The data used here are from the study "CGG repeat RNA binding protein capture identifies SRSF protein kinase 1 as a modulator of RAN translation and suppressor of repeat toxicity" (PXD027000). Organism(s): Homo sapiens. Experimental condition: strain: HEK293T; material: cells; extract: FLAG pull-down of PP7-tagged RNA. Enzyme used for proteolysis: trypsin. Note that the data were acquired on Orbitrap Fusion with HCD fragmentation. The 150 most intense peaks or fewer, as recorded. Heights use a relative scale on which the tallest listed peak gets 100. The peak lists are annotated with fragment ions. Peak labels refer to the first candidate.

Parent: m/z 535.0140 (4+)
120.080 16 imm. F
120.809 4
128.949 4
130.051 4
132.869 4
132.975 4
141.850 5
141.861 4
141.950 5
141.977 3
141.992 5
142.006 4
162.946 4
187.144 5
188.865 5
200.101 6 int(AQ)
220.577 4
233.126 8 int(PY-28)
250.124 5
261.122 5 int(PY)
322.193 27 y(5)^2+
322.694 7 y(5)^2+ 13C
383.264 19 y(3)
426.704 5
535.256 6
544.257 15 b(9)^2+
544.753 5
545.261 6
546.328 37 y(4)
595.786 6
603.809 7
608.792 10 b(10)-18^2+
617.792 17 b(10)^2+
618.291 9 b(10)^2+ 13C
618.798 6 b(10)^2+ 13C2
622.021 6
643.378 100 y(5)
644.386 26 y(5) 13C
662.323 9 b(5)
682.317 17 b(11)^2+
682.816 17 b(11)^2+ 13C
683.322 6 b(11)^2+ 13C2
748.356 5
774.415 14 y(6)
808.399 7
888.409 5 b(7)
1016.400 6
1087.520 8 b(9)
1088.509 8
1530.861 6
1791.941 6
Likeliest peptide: EK[Label:13C(6)15N(2)]DR[Label:13C(6)15N(4)]DPEAQFEMPYVVR[Label:13C(6)15N(4)]
Probability correct: 0.99
Chemical formula: C74[13C]18H141N15[15N]10O30S; Mass error: -1.7 ppm; Bonds covered: 8 of 16; Observed mass: 2136.027 Da; Order not fixed by the main ion series: E1-D5, P6-E7, A8-Q9, V15-R17